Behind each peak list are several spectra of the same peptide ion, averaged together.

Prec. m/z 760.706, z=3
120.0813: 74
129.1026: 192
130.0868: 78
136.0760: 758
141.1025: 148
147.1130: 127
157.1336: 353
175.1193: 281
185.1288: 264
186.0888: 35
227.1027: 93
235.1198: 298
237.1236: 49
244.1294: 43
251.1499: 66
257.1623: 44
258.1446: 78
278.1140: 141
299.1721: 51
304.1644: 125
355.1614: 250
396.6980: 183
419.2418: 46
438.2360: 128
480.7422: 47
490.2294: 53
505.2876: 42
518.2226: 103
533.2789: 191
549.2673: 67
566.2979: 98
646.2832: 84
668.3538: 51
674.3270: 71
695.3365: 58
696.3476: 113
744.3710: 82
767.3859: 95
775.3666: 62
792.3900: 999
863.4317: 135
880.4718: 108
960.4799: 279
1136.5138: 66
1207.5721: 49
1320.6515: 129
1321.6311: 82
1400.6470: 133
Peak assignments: 147.1130 is y1 +K, 438.2360 is y3 +YQ, 566.2979 is y4 +Q, 695.3365 is y5 +E, 792.3900 is y6 +P, 396.6980 is y6++, 863.4317 is y7 +A, 960.4799 is y8 +P, 480.7422 is y8++, 1400.6470 is y12, 185.1288 is b2 +LA, 767.3859 is b7, 880.4718 is b8 +L, 129.1026 is y1-H2O, 130.0868 is y1-NH3, 257.1623 is y2-H2O, 258.1446 is y2-NH3, 549.2673 is y4-NH3, 775.3666 is y6-NH3, 157.1336 is a2, 186.0888 is int(NA), 227.1027 is int(PE), 235.1198 is int(PH), 251.1499 is int(HL), 278.1140 is int(YN), 355.1614 is int(PEQ), 419.2418 is int(APHL), 518.2226 is int(PEQY), 646.2832 is int(PEQYQ), 674.3270 is int(PHLPND), 136.0760 is Y immonium
Peptide call: LAYNAPHLPNDNPAPEQYQK
Match confidence: 0.99
PTMs: none
Molecular formula: C102H150N28O32
Monoisotopic mass: 2279.0971 Da
Matched intensity: 77%
Backbone bonds with an ion: 10 of 19
Order taken from the database: L1-A2, Y3-H7, P9-N12, Y18-Q19

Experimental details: Sample species: Escherichia coli. The data were collected using HCD fragmentation.